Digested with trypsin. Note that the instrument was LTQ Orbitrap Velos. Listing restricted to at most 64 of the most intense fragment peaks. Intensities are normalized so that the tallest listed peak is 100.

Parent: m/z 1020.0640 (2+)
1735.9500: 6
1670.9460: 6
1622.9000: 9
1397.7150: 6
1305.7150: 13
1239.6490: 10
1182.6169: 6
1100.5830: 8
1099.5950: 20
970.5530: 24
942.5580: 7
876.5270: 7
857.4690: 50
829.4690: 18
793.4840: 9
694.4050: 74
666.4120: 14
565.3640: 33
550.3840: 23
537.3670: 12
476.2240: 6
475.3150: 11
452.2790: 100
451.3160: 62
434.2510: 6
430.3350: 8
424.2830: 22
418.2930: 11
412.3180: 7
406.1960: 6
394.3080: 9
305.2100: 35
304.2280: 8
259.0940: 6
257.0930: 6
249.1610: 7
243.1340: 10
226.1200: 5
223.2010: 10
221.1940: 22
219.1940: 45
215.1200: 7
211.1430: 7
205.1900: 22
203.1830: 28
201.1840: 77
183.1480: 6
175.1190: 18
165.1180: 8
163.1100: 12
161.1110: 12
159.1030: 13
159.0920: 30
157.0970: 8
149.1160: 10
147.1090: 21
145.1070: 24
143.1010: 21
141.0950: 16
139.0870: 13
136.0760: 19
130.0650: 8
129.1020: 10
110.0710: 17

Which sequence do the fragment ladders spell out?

Precursor m/z 1020.0640 at 2+ works out to 2038.113 Da neutral mass.

For the y series, read from the C-terminus and start from water plus a proton (19.018):
y1 451.3160: +432.2982 = K(+304.21)
y2 550.3840: +99.0680 = V
y4 793.4840: +243.1000 = possibly D + Q, or E + N, or G + W (order not shown)
Last y ion to whole peptide (MH+): 1245.64 = an open gap

From a start of one proton (1.007), the b ions read from the N-terminal end:
b1 452.2790: +451.2717 = F with the terminal +304.21
b2 565.3640: +113.0850 = L/I
b3 694.4050: +129.0410 = E
b4 857.4690: +163.0640 = Y
b5 970.5530: +113.0840 = L/I
b6 1099.5950: +129.0420 = E

Between the cleavages of b 1099.5950 and y 793.4840, by the precursor mass: 147.05 = M(+15.99)

Reading, N- to C-terminus: [iTRAQ8plex]-FLEYLEM[Oxidation]<243.1000>VK[iTRAQ8plex] (unresolved stretches are given as masses). Mass does not tell L from I, so L stands for either.

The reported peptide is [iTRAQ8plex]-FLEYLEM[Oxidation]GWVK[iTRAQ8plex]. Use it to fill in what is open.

243.1000: GW, 243.101 by calculation
Whole peptide: calculated 2038.106 Da, measured 2038.113.

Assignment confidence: 0.99
Annotated peaks:
mz,ion
451.3160,y1
550.3840,y2
793.4840,y4
452.2790,b1
565.3640,b2
694.4050,b3
857.4690,b4
970.5530,b5
1099.5950,b6
876.5270,y5-CH4SO
1239.6490,b8-CH4SO
424.2830,a1
537.3670,a2
666.4120,a3
829.4690,a4
942.5580,a5
243.1340,internal LE
406.1960,internal LEY
136.0760,immonium Y
159.0920,immonium W
305.2100,tag ion